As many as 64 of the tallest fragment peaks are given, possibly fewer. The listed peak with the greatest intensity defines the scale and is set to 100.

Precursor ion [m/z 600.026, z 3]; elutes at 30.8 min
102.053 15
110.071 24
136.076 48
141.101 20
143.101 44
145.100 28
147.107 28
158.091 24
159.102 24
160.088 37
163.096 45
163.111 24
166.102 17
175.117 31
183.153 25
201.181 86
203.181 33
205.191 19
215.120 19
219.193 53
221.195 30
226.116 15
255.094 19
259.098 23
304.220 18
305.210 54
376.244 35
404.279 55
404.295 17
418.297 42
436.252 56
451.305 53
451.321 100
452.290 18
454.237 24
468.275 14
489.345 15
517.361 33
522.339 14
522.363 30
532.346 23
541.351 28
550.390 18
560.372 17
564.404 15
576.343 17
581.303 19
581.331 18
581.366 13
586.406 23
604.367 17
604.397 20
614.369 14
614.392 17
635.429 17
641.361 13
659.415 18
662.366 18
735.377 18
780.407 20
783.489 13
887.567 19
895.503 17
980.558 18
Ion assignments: 451.321 y1 +K[iTRAQ8plex], 522.363 y2 +A, 635.429 y3 +L, 980.558 y6 +SEE, 641.361 y9²⁺ +SIT, 404.279 b1 +[iTRAQ8plex]-V, 517.361 b2 +I, 604.397 b3 +S, 887.567 b6-H2O, 102.053 Imm-E, 305.210 cleaved tag
Peptide call: [iTRAQ8plex]-VISITSEELAK[iTRAQ8plex] (99%)
Modifications: an iTRAQ 8-plex tag on the N-terminus and an iTRAQ 8-plex tag on K11
Calculated mass: 1797.0709 Da
Bonds covered: 7 of 10
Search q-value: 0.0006
Organism: Thermococcus eurythermalis

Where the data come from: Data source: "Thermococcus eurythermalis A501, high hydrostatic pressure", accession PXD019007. Taxonomy: Thermococcus eurythermalis. Cells lysed in urea/thiourea/CHAPS, reduced, alkylated, acetone precipitated, trypsin digested, 8-plex iTRAQ labelled, pooled, SCX fractionated into 20 fractions; nano-LC C18 35 min gradient, TripleTOF 5600 IDA. Sample conditions: strain: A501; material: cells; medium: Thermococcales rich medium; genome: CP008887-CP008888. The proteins were cleaved with trypsin. These spectra were measured on TripleTOF 5600.